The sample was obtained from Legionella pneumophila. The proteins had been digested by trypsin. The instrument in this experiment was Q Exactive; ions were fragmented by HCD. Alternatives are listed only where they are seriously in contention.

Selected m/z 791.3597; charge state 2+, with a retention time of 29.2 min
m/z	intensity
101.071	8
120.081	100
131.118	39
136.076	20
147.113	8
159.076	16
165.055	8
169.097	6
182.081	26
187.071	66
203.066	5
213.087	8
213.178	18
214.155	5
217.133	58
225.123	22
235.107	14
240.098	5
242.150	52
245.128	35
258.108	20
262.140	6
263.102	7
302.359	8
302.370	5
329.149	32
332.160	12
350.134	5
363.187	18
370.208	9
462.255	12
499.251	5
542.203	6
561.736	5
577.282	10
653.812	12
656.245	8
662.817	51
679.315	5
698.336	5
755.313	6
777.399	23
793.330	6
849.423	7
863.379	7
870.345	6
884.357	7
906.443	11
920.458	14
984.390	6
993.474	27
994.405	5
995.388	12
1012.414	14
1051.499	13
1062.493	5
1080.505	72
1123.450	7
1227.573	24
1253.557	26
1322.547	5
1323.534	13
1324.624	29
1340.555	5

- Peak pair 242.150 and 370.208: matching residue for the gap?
  They sit 128.058 apart, and that matches glutamine (Q) (residue mass 128.059).

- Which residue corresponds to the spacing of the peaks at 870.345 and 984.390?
  The observed gap, 114.045, agrees with the residue mass of asparagine (N), 114.043.

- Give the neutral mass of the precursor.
  1580.705 Da. Working: subtract the proton mass 1.00728 from the m/z, then multiply by 2.

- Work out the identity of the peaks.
  - 182.081: y1 +Y
- 329.149: y2 +F
- 870.345: y7
- 984.390: y8 +N
- 1340.555: y11 +QEV
- 242.150: b2 +LQ
- 370.208: b3 +Q
- 499.251: b4 +E
- 849.423: b7 +VNH
- 920.458: b8 +A
- 1051.499: b9 +M
- 1253.557: b11 +SD
- 1322.547: y11-H2O
- 1323.534: y11-NH3
- 225.123: b2-NH3
- 214.155: a2
- 350.134: internal SDF
- 101.071: Q immonium
- 120.081: F immonium
- 136.076: Y immonium

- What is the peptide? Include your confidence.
    LQQEVNHAMSDFY (confidence 0.90)

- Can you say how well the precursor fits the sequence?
  The calculated m/z is 791.3537, so the error is +7.5 ppm.